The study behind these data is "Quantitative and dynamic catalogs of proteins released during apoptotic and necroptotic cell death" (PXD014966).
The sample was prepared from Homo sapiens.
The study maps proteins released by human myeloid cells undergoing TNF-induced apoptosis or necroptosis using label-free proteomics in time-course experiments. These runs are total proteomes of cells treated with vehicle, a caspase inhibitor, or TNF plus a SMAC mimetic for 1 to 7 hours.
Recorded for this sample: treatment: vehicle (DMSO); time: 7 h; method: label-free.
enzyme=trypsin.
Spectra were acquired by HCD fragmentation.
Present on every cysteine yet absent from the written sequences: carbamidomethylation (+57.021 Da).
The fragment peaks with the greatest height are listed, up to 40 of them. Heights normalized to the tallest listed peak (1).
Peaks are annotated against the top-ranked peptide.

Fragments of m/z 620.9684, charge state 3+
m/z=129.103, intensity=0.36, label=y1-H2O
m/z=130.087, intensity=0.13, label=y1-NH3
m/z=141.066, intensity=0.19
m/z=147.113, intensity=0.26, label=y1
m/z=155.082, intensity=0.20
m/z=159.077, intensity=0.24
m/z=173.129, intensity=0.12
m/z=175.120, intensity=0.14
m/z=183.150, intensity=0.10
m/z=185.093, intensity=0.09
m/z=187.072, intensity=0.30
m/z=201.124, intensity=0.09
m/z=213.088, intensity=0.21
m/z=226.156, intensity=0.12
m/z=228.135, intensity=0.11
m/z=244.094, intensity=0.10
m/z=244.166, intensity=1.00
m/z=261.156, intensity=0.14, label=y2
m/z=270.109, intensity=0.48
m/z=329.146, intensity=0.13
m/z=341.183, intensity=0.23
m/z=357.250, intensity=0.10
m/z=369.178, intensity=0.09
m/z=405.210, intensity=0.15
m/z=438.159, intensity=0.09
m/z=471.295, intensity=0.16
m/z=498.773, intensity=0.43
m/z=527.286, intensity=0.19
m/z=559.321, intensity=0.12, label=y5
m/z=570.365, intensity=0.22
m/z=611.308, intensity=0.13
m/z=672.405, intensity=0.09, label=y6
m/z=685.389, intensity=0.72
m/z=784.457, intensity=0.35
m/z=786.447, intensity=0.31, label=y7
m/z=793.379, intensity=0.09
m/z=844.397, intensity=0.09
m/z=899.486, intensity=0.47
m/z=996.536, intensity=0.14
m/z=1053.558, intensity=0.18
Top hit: SGGQSEEEASINLNAINK
Confidence: 90%
Chemical formula: C75H125N23O32
Monoisotopic mass: 1859.8861 Da
Share of listed intensity explained: 16%
Bonds covered: 5 of 17
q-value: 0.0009
Protein: Fructose-bisphosphate aldolase A (ALDOA, P04075)
Position in protein: 272-289
Observed mass: 1859.883 Da
Cleavage: one end was not made by the enzyme
Residues the ladder does not order: S1-I11, N14-I16